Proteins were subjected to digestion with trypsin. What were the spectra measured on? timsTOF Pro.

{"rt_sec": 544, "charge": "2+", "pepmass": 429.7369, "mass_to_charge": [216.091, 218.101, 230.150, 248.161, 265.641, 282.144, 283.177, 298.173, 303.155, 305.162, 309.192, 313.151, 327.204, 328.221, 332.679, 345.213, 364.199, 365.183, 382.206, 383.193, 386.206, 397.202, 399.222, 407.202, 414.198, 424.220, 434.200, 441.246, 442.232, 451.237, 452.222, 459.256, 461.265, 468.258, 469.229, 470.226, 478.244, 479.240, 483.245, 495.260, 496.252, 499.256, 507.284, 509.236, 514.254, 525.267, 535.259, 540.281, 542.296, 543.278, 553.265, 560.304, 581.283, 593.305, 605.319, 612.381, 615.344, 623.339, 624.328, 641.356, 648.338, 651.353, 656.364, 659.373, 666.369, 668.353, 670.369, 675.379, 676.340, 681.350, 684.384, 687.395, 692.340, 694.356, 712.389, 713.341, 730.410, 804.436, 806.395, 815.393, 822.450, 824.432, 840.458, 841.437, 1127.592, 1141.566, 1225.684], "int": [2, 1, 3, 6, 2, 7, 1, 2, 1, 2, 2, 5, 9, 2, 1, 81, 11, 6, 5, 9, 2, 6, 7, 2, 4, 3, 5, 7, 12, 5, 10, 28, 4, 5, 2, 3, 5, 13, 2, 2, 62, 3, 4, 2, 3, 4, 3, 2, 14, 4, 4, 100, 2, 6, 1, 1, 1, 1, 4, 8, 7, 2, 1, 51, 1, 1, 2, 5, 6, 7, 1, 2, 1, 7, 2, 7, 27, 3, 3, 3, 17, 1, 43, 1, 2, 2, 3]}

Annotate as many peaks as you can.
230.15,y2-H2O
248.16,y2
282.14,b3-NH3
313.15,int(TNP)
327.20,y3-H2O
345.21,y3
382.21,b4-H2O
383.19,b4-NH3
386.21,int(AVTN)
414.20,int(TNPT)
441.25,y4-H2O
442.23,y4-NH3
459.26,y4
496.25,b5-H2O
542.30,y5-H2O
543.28,y5-NH3
560.30,y5
593.31,b6-H2O
641.36,y6-H2O
659.37,y6
694.36,b7-H2O
730.41,y7

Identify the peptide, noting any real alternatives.
1. QAVTNPTK: 99%

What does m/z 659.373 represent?
The peak at m/z 659.373 belongs to y6, i.e. the last 6 residues (VTNPTK), charge 1+.

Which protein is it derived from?
Chaperone protein DnaK (dnaK, A5FGL1), residues 57 to 64.